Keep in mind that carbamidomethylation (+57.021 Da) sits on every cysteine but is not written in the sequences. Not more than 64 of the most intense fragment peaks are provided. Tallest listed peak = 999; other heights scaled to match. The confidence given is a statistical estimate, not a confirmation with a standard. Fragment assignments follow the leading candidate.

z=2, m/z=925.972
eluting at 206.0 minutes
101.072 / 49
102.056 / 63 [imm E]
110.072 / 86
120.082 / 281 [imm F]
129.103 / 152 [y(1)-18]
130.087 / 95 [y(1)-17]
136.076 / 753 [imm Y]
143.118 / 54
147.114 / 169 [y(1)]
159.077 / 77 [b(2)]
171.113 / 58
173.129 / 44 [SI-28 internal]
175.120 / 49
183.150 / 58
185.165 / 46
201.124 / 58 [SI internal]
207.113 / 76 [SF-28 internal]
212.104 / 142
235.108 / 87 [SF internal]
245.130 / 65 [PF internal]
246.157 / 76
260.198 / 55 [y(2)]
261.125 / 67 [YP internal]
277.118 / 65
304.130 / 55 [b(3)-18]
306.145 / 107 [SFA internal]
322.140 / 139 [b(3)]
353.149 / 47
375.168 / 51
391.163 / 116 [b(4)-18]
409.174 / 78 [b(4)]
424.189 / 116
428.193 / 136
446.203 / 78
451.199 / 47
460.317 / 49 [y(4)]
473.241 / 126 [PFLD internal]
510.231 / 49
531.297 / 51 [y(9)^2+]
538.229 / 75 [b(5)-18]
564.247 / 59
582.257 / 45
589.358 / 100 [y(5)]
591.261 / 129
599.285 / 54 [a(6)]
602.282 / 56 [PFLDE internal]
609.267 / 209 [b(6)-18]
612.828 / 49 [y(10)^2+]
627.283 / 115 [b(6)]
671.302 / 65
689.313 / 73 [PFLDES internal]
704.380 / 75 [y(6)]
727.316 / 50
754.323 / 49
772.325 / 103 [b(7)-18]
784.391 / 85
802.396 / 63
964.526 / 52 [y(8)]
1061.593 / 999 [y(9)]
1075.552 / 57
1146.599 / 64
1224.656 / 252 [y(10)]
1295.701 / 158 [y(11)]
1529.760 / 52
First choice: TGYSFAYPFLDESIIK
P(correct): 0.99
Other possibilities: none close
Share of listed intensity explained: 73%; From protein: Flavin-containing monooxygenase 3 (FMO3, P31513); Residues: 329-344; Order taken from the database: T1-G2, F9-L10, S13-I14

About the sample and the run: Sample species: Homo sapiens. Recorded for this sample: method: Q Exactive, LC-MS/MS. The data were collected using HCD fragmentation.